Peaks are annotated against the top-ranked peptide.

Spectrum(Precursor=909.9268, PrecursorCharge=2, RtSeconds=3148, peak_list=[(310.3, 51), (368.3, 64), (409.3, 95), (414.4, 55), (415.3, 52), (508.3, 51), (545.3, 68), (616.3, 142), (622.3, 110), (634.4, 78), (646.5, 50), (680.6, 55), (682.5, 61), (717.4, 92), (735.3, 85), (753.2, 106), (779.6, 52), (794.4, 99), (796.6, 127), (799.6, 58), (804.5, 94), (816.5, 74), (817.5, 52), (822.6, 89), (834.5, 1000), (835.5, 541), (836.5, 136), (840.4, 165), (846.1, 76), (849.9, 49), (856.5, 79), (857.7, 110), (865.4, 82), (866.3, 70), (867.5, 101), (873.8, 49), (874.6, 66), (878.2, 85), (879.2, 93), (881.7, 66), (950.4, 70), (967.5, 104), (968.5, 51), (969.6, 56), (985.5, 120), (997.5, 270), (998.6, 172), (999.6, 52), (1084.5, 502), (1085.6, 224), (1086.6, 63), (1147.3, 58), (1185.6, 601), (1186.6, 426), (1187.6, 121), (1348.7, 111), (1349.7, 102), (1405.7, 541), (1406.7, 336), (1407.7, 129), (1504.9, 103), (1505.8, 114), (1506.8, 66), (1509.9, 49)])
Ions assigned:
- 310.3: y2 +YK
- 409.3: y3 +V
- 508.3: y4 +V
- 622.3: y5 +N
- 834.5: y7 +PD
- 997.5: y8 +Y
- 1084.5: y9 +S
- 1185.6: y10 +T
- 1348.7: y11 +Y
- 1405.7: y12 +G
- 1504.9: y13 +V
- 753.2: y13++
- 846.1: y15++ +N[Deamidated]A
- 881.7: y16++ +A
- 414.4: b5
- 634.4: b7 +GY
- 735.3: b8 +T
- 822.6: b9 +S
- 985.5: b10 +Y
- 1509.9: b15
- 816.5: y7-H2O
- 779.6: y14-H2O++
- 616.3: b7-H2O
- 717.4: b8-H2O
- 804.5: b9-H2O
- 967.5: b10-H2O
- 794.4: a9
- 835.5: y7 13C
- 998.6: y8 13C
- 1085.6: y9 13C
- 1186.6: y10 13C
- 1349.7: y11 13C
- 1406.7: y12 13C
- 1505.8: y13 13C
Best hit: GAN[Deamidated]AVGYTSYPDNVVYK - fairly confident
Matched intensity: 74%

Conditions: Organism of origin: Drosophila melanogaster. Tandem affinity purification (protein G/streptavidin GSTAP tag, TEV cleavage) of dipeptide proteins from fly heads; trypsin digestion; C8 tip cleanup; nanoLC C18 90 min gradient; LTQ Orbitrap Velos top-15 DDA with CID; Mascot search. Conditions of this sample: material: brain (adult neurons); genotype: elavGS-driven polyGR (90-100 repeats) with GSTAP tag; treatment: bait: polyGR; extract: tandem affinity purification (GSTAP). The proteins underwent trypsin digestion. The peptide ions were fragmented by CID; the mass spectrometer was LTQ Orbitrap Velos. MS2 resolution: low (0.5 m/z tolerance).